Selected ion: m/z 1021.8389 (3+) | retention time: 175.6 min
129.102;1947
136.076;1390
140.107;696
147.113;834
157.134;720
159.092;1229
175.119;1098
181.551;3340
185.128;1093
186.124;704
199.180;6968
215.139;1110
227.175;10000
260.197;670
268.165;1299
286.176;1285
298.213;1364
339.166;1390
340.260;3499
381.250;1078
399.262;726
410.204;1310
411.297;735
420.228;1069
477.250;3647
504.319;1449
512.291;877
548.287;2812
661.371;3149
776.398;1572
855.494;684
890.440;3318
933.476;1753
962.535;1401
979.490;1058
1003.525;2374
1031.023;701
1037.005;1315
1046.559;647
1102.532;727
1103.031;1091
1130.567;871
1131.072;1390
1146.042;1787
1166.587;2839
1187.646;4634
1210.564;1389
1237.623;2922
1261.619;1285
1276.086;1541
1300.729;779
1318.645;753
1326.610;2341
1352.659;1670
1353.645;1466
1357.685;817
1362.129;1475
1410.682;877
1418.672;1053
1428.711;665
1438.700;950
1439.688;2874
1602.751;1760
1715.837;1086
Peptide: ELGGAIDFGAAYVLEQASSHIGNSTQATVR via the M+1 peak (confidence 0.30) or ELGGAIDFGAAYVLEQ(deam)ASSHIGNSTQATVR (confidence 0.10)
Neutral mass: 3062.495 Da (M+1 peak)
Fragment assignments under the best match:
immonium Y	136.08
y_1	175.12
a_2	215.14
b_4-H2O	339.17
b_5-H2O	410.20
y_9	933.48
y_19 2+	1031.02
y_10	1046.56
y_22 2+	1130.57
y_22 2+ 13C	1131.07
y_11-NH3	1166.59
y_24 2+	1261.62
y_13	1357.69
y_14	1428.71

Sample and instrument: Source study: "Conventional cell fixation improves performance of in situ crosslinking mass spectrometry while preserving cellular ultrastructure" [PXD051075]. The study's record names Escherichia coli and Homo sapiens. Conditions of this sample: strain: A549; material: cells; treatment: no fixation; dose: 1 mM labeling reagent; time: 30 min labeling; medium: Ham's F-12K with 10% FBS. Enzymatic digestion was performed using trypsin. Instrument: Orbitrap Eclipse (fragmentation by HCD).